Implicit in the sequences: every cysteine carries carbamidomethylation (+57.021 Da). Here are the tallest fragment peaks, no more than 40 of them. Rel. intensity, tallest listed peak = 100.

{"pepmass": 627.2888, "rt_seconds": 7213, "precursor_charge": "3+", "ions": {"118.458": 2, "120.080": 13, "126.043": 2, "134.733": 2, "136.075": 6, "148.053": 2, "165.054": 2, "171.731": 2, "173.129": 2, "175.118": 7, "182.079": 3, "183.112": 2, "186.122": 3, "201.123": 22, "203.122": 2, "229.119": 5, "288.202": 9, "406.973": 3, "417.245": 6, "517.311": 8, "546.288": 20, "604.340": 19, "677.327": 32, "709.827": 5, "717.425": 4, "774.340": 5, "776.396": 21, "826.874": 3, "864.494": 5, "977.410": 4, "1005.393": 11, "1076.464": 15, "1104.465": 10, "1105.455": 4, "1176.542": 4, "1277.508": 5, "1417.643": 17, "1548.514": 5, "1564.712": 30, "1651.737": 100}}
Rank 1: DLSFGENYGVVMEELR plus a sodium ion in place of a proton (+21.982 Da), site not determined
Estimated probability: 90%
Taxon: Staphylococcus aureus | Observed mass: 1878.845 Da
Fragment ions: imm(F) at 120.080; imm(Y) at 136.075; y1+ at 175.118; a2+ at 201.123; b2+ at 229.119; y2+ at 288.202; y3+ at 417.245; y4+ at 546.288; y5+ at 677.327; y13-NH3++ at 774.340; y6+ at 776.396; b9+ at 1005.393; a10+ at 1076.464; b10+ at 1104.465; y12+ at 1417.643; y13+ at 1564.712; y14+ at 1651.737

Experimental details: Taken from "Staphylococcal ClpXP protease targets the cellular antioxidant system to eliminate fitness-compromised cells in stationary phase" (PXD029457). Sample source (organism): Staphylococcus aureus. Peptides were produced with trypsin as the protease. Acquired on Orbitrap Fusion Lumos.